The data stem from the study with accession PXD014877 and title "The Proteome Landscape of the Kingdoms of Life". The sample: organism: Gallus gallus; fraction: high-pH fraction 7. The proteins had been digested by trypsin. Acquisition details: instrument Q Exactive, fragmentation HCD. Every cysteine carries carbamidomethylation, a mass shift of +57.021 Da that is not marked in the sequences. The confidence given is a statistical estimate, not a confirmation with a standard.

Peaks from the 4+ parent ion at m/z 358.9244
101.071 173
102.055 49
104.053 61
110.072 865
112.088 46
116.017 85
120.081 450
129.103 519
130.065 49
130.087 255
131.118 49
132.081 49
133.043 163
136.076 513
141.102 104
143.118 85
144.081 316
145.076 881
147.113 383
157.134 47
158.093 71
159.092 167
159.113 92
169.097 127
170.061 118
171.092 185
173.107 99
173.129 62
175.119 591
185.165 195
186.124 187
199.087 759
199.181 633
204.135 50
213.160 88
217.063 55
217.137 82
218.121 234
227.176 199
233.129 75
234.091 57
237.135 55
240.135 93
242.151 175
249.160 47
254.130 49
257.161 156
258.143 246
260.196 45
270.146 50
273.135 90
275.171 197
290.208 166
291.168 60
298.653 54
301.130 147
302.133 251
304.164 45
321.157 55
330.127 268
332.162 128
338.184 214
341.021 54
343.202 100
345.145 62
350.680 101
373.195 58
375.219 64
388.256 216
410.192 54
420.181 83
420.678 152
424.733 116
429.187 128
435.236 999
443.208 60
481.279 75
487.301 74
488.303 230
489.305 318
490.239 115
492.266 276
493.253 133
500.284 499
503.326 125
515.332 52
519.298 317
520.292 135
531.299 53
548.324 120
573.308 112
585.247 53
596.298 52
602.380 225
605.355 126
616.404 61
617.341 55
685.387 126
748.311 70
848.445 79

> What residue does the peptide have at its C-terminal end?
R, that is, arginine.

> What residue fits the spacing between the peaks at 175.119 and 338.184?
Spacing 163.065 -> tyrosine (Y), residue mass 163.063.

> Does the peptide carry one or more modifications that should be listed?
No, nothing to report.

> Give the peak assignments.
y3+ at 435.24 | imm. H at 110.07 | y1+ at 175.12 | imm. Y at 136.08 | y3++ at 218.12 | y2+ at 338.18 | a1+ at 133.04 | y7++ at 493.25 | y5+ at 685.39 | y4+ at 548.32 | y6+ at 848.45 | y1-NH3+ at 158.09 | b6+ at 748.31 | a2+ at 234.09 | y2-NH3+ at 321.16 | b5+ at 585.25 | y4-NH3+ at 531.30 | imm. R-NH3 at 112.09

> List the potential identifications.
1) CTSVHYHLPYR (prob. 99%)

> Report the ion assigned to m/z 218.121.
The identity of the m/z 218.121 peak is y3++: the last 3 residues (PYR), charge 2+.